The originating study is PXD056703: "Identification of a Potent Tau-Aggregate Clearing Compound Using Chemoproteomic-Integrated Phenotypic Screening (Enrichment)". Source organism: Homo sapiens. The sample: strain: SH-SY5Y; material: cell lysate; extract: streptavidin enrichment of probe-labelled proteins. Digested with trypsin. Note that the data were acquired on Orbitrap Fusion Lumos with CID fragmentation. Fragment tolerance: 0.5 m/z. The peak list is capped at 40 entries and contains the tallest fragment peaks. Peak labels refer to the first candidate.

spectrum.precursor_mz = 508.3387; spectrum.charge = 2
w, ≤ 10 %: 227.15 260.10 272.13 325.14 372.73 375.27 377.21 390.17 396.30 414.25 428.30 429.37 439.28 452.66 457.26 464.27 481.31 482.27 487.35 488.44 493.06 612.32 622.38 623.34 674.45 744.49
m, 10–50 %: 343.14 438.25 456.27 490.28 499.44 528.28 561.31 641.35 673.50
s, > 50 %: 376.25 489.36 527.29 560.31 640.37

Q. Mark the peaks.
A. 272.13 (b3+); 325.14 (b4-H2O+); 343.14 (b4+); 372.73 (y5++); 376.25 (y1+); 377.21 (y1+ M+1); 428.30 (a5+); 429.37 (y6++); 438.25 (b5-H2O+); 439.28 (b5-H2O+ M+1); 456.27 (b5+); 457.26 (b5+ M+1); 489.36 (y2+); 490.28 (y2+ M+1); 499.44 (precursor-H2O++); 527.29 (b6+); 528.28 (b6+ M+1); 560.31 (y3+); 561.31 (y3+ M+1); 622.38 (b7-H2O+); 640.37 (b7+); 641.35 (b7+ M+1); 673.50 (y4+); 674.45 (y4+ M+1); 744.49 (y5+)

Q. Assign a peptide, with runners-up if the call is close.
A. SALALAIK[TMT6plex]
How sure: 99%
Competing matches: none close

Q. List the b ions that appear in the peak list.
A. b3, b4, b5, b6 and b7.

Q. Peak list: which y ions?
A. y1, y2, y3, y4, y5 and y6.